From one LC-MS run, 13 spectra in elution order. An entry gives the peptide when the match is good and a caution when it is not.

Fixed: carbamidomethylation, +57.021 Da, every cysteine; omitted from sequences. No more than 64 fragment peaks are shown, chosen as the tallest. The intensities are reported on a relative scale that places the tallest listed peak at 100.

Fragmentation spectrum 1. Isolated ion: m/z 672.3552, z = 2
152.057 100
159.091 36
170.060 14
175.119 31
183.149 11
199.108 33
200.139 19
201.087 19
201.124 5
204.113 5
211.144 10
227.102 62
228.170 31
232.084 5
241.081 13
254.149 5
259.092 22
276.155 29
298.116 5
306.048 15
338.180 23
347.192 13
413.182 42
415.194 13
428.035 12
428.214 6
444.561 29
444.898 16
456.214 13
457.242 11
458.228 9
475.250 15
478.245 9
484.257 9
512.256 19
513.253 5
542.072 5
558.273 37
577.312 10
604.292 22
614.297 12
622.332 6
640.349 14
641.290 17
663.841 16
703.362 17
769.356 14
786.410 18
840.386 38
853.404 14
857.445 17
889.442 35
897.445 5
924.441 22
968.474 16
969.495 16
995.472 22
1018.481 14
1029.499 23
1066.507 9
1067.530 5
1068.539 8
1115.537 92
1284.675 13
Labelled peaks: none made
Suggested sequence: unassigned

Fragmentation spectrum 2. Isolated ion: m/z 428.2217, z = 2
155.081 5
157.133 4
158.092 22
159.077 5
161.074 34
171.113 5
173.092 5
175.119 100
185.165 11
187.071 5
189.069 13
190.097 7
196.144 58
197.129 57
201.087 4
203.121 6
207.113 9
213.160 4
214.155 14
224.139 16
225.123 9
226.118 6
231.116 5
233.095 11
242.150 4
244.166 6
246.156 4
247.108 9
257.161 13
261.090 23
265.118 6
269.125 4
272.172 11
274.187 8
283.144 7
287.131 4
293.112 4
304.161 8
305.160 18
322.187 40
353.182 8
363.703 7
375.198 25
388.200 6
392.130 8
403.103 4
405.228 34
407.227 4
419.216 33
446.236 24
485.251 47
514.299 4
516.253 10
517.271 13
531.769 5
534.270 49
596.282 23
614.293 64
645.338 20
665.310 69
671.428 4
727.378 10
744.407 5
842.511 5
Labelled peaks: none made
Suggested sequence: unidentified

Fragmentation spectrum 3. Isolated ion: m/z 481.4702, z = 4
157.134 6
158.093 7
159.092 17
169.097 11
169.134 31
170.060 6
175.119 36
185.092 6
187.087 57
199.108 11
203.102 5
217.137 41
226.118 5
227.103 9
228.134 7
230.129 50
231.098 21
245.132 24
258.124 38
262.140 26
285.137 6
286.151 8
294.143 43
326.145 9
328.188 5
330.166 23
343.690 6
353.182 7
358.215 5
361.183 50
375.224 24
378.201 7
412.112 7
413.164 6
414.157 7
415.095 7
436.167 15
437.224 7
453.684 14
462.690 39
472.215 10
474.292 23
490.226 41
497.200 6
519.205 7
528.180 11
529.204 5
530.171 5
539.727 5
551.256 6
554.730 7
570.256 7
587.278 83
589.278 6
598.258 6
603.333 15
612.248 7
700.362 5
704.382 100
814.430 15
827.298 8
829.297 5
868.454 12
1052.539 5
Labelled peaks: none made
Suggested sequence: unknown

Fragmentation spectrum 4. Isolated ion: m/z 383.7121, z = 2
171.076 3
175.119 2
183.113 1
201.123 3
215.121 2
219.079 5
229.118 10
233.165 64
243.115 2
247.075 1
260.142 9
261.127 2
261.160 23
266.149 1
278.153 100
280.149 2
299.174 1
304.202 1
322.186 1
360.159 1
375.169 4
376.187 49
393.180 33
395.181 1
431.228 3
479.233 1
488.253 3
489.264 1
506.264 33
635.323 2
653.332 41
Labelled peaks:
| m/z | ion |
|---|---|
| 653.332 | y6 |
| 635.323 | y6-H2O |
Suggested sequence: IGTNPHK, 0.30 or something unlisted, 0.70

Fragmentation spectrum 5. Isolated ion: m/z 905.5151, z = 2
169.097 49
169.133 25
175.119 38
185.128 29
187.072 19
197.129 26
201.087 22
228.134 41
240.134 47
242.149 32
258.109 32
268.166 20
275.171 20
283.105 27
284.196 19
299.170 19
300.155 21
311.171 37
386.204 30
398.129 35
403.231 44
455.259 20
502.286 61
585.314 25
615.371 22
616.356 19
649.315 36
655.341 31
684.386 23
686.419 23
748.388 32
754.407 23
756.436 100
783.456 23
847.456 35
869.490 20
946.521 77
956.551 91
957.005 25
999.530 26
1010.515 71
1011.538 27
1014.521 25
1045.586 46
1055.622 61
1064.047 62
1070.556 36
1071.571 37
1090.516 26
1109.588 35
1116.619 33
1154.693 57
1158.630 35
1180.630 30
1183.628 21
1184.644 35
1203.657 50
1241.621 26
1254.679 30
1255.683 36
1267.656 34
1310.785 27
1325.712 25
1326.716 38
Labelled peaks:
| m/z | ion |
|---|---|
| 275.171 | y3 +AGK |
| 403.231 | y4 +Q |
| 686.419 | y7 +ALV |
| 956.551 | y11 |
| 1055.622 | y12 +V |
| 1154.693 | y13 +V |
| 1310.785 | y15 +GV |
| 869.490 | y19++ |
| 242.149 | b3 +AAV |
| 655.341 | b7 |
| 754.407 | b8 +V |
| 386.204 | y4-NH3 |
| 228.134 | internal GVA |
| 284.196 | internal VAL |
| 299.170 | internal AVQ |
Suggested sequence: AAVQEGVVVGGGVALVQAGK via the M+1 peak, 0.90
Elemental formula: C79H137N23O25; Calculated monoisotopic mass: 1808.0156 Da; Bonds covered: 9 of 19
Probably co-isolated: GGGGGPVAALAQDPQTALAR, charge 2, m/z 903.98; its peaks: y1 175.119, y7 756.436, y10 1070.556, y12 1254.679, y13 1325.712

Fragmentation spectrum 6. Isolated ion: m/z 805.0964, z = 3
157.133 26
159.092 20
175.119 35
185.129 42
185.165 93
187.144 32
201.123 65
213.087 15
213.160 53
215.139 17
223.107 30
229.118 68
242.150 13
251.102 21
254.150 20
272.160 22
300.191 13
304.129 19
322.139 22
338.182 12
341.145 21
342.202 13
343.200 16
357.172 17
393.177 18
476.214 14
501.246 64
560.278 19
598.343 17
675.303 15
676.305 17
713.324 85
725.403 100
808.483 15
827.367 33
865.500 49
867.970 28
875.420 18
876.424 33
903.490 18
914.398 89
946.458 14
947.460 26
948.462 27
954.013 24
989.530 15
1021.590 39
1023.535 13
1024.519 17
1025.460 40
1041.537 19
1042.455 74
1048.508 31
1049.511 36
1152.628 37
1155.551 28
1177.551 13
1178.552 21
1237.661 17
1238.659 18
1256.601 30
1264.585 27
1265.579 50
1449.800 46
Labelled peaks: none made
Suggested sequence: unknown
Several fragments fit a peptide of similar m/z: LVSWKPNESITIQSNPDYYR, charge 3, m/z 804.07; its peaks: y1 175.119, b2 213.160, b3 300.191, y2 338.182, y3 501.246, y5 713.324, y6 827.367, y7 914.398, b9 1041.537, y8 1042.455

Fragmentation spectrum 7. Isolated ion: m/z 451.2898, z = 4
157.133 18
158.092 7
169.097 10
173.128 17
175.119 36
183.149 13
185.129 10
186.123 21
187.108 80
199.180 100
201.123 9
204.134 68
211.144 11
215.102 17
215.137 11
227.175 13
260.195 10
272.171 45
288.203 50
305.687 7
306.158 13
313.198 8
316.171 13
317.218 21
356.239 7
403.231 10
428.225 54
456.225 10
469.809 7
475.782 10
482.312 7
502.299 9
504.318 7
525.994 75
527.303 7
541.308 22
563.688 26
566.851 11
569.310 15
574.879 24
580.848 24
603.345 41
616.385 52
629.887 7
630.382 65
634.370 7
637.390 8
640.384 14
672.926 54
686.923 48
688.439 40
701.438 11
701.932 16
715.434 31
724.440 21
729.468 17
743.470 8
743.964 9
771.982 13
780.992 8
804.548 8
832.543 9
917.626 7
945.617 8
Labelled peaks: none made
Suggested sequence: no confident match

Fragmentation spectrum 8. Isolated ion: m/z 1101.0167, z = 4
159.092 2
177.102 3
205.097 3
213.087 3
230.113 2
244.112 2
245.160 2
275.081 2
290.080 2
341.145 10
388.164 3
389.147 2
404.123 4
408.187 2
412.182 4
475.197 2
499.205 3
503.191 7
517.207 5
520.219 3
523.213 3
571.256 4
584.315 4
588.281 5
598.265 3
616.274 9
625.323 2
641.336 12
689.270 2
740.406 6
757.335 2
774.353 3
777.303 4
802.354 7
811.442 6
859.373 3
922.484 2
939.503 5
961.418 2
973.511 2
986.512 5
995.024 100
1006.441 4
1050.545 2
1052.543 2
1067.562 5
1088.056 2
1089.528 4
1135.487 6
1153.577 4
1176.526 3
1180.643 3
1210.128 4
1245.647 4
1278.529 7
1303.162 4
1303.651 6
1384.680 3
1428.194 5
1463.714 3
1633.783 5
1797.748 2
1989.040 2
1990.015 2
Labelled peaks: none made
Suggested sequence: no reliable match

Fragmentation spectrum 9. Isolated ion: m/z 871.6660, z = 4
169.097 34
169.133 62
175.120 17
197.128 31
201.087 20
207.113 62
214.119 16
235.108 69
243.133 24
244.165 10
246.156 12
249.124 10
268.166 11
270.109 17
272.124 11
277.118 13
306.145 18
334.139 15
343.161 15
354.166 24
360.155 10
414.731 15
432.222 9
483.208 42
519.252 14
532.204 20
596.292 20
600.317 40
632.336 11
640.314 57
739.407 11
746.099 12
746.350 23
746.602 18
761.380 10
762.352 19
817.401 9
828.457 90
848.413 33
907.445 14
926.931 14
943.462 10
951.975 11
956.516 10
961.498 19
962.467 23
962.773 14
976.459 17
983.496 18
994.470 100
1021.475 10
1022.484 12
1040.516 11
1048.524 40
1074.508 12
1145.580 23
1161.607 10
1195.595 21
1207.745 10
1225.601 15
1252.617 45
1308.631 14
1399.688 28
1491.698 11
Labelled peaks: none made
Suggested sequence: not identified

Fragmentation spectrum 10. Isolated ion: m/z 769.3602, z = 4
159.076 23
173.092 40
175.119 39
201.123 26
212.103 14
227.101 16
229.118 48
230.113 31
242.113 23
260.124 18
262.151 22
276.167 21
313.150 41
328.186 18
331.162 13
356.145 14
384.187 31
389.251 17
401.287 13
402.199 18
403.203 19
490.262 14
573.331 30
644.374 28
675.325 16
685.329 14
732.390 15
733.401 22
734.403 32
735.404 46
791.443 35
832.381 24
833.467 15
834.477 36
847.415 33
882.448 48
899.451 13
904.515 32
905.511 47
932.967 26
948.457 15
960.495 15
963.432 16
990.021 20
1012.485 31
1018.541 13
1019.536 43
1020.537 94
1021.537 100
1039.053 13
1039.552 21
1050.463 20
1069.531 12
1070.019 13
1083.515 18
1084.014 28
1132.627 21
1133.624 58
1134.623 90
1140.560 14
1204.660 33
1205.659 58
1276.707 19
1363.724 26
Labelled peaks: none made
Suggested sequence: none found

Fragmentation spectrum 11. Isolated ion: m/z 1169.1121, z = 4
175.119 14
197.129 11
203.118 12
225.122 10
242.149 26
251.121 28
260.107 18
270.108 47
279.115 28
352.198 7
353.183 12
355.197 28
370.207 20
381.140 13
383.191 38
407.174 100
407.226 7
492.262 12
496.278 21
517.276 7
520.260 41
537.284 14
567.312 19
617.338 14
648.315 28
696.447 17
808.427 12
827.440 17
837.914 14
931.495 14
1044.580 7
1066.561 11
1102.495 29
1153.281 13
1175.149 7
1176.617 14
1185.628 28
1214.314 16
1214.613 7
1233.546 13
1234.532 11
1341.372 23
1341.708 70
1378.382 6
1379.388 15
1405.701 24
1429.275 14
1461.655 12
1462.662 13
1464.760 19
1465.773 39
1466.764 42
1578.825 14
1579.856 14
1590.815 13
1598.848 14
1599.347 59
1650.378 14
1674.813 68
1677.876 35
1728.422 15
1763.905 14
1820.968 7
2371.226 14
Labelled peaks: none made
Suggested sequence: unidentified

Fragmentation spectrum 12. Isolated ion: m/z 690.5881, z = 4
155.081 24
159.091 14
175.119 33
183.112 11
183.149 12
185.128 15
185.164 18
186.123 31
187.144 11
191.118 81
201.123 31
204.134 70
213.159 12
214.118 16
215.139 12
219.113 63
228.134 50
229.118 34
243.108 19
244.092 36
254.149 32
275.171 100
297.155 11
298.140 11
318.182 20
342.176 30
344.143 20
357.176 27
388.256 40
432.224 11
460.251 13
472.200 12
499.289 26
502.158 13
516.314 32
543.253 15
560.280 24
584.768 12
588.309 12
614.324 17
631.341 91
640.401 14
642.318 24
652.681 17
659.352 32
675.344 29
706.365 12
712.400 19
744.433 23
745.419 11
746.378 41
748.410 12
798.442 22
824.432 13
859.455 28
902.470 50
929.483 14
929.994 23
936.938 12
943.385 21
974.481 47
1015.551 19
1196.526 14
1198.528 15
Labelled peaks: none made
Suggested sequence: none found

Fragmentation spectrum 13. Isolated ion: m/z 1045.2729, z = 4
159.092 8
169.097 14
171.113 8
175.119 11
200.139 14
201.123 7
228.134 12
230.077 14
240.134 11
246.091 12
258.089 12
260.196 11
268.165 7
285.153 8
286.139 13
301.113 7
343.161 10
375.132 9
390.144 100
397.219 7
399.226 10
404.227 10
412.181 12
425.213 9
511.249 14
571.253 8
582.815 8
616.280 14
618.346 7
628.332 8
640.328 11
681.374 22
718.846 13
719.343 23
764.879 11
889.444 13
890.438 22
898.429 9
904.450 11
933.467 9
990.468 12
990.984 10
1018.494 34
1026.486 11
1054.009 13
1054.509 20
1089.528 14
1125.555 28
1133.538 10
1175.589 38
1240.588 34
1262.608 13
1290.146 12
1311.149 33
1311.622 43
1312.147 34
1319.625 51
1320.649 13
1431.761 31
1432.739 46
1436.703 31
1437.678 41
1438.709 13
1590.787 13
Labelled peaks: none made
Suggested sequence: unknown

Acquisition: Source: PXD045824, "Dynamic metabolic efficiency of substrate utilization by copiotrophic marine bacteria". Species in the dataset: Alteromonas macleodii and Ruegeria pomeroyi DSS-3. Digestion of the proteins employed trypsin. Source instrument: Orbitrap Fusion.